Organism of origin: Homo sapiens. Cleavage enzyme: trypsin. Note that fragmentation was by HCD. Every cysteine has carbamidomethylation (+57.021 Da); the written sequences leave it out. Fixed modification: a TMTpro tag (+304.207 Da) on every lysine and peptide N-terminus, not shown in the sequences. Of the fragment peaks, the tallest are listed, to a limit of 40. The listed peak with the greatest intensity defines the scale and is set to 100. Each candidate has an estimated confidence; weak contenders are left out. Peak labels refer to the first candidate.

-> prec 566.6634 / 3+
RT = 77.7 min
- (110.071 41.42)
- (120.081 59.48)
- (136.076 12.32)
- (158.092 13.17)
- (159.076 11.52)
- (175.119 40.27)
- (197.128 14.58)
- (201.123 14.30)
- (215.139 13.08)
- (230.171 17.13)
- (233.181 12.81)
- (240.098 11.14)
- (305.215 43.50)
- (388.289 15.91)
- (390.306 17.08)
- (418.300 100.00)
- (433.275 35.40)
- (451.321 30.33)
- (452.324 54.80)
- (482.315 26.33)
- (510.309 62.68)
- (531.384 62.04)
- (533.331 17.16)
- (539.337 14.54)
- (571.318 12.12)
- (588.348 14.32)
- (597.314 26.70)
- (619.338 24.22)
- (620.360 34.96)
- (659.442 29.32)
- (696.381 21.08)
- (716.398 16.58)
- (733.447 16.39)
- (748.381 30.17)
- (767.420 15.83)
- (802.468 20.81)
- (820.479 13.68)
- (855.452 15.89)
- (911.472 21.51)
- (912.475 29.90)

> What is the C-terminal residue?
Arginine [R].

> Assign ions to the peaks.
120.08: imm F
158.09: y1-NH3
175.12: y1
305.22: tag ion
390.31: a1
418.30: b1
531.38: b2
597.31: y4
659.44: b3
696.38: y5
767.42: y6
911.47: y8

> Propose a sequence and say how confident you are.
1. LLQQGSAVFQFR (99%)

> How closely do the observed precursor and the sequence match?
The error is +5.8 ppm, given a calculated m/z of 566.6601.

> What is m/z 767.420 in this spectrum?
The ion at m/z 767.420 is y6, corresponding to the last 6 residues (AVFQFR), charge 1+.

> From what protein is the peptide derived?
Dolichol kinase (DOLK, Q9UPQ8), residues 63 to 74.

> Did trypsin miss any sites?
It has none.